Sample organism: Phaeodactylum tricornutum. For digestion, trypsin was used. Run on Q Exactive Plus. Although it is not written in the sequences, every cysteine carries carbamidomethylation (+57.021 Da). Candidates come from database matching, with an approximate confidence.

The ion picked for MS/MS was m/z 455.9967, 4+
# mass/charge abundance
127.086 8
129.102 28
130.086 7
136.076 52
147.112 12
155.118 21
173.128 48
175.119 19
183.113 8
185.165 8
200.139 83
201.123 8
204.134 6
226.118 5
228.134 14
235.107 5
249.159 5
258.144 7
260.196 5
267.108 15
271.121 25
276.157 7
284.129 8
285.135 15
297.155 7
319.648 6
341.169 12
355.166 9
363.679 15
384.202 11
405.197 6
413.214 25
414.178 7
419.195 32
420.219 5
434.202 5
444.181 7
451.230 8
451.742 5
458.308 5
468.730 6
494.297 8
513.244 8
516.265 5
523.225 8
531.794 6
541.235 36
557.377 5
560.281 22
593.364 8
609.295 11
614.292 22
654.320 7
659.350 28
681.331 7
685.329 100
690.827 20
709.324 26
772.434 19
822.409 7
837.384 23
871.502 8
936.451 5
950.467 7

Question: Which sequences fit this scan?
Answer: {"IPGRDDPAQVIVFHEK": 0.99}

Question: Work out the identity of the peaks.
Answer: y5 = 659.35 | y1-H2O = 129.10 | y3 = 413.21 | y4 = 560.28 | y6 = 772.43 | y1 = 147.11 | y7 = 871.50 | y1-NH3 = 130.09 | b8 = 822.41 | b6 = 654.32 | y2 = 276.16 | y2-H2O = 258.14 | b9 = 950.47 | b10-H2O^2 = 516.27 | prec-NH3^4 = 451.74

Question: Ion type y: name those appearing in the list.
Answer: y1, y2, y3, y4, y5, y6 and y7.